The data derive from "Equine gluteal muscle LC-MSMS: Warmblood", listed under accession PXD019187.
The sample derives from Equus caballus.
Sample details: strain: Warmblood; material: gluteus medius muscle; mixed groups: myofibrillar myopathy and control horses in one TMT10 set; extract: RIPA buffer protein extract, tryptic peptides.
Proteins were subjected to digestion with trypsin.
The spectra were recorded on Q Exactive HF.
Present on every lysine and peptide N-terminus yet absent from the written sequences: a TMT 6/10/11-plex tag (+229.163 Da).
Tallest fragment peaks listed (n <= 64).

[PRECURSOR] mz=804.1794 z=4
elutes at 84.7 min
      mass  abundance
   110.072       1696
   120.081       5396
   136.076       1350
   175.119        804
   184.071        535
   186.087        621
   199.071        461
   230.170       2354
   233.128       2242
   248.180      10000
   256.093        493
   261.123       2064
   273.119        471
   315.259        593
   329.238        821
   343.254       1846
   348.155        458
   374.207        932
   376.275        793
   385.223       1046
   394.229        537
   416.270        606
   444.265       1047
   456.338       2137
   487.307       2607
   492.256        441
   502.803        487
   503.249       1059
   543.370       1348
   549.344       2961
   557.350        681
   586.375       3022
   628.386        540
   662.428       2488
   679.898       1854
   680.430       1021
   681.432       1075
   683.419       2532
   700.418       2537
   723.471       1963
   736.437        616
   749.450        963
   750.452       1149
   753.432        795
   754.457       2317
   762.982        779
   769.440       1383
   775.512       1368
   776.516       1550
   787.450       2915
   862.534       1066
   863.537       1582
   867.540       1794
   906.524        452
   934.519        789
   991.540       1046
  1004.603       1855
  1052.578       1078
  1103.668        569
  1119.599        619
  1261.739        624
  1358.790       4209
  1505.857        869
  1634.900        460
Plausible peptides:
1. VSAVNSFGQSPYLEFPGTVHLAPQLAVR, 99%
Formula: C145[13C]4H230N37[15N]O41; Source protein: Obscurin (OBSCN, A0A9L0SKN7); Protein positions: 587-614; Precursor neutral mass: 3212.688 Da
Fragment assignments: 110.072: imm. H, 120.081: imm. F, 136.076: imm. Y, 175.119: y1, 186.087: GQ internal, 230.170: cleaved tag, 233.128: PY-CO internal, 261.123: PY internal, 273.119: GQS internal, 329.238: b1, 348.155: SPY internal, 374.207: PYL internal, 416.270: b2, 487.307: b3, 492.256: PGTVH internal, 502.803: y9^2, 503.249: PYLE internal, 586.375: b4, 679.898: y13^2, 683.419: y6, 700.418: b5, 753.432: y14^2, 754.457: y7, 769.440: b6-H2O, 787.450: b6, 867.540: y8, 906.524: a7, 934.519: b7, 991.540: b8, 1004.603: y9, 1103.668: y10, 1119.599: b9, 1261.739: y12, 1358.790: y13, 1505.857: y14, 1634.900: y15